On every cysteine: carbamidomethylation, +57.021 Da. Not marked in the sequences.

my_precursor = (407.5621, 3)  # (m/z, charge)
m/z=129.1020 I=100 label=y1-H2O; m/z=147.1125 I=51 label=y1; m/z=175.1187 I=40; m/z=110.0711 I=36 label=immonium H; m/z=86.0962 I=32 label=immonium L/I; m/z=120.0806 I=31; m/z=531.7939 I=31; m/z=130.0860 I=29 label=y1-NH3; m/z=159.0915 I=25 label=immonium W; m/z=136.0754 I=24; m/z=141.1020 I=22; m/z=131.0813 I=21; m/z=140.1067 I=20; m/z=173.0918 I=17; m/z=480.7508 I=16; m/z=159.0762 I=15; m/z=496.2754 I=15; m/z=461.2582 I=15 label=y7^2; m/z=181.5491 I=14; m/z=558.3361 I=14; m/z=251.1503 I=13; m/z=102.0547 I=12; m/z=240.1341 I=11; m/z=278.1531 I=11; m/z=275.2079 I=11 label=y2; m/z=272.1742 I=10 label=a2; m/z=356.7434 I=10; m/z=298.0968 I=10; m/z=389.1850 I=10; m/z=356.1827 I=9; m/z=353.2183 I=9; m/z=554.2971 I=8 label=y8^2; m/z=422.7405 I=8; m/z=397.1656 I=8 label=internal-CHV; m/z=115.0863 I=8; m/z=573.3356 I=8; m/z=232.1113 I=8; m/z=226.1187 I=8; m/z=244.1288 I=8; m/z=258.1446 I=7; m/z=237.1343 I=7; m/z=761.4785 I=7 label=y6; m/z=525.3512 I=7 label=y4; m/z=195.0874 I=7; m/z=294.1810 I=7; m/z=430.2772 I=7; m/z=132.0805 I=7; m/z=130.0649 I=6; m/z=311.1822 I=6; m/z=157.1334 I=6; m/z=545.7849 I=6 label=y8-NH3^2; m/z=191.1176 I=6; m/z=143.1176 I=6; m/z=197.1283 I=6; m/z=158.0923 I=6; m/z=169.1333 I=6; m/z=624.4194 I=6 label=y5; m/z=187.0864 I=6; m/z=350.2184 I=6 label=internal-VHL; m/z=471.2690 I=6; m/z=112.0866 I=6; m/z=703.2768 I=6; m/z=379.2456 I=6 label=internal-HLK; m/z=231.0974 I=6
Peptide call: LWCHVHLKK
Assignment confidence: secure
Alternative assignments: none in contention
Chemical formula: C57H89N17O11S
Theoretical neutral mass: 1219.6648 Da
Intensity explained: 40%
Backbone bonds with an ion: 7 of 8
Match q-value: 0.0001
Source protein: Tyrosine-protein kinase BAZ1B (BAZ1B, Q9UIG0)
Taxon: Homo sapiens
Order taken from the database: H6-L7

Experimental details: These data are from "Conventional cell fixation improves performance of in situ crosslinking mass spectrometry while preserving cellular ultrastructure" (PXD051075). Organisms in this study: Escherichia coli and Homo sapiens. Recorded for this sample: strain: A549; material: cells; treatment: no fixation; dose: 1 mM labeling reagent; time: 30 min labeling; medium: Ham's F-12K with 10% FBS. The digesting enzyme was trypsin. Spectra were acquired by HCD fragmentation; the instrument was Orbitrap Eclipse.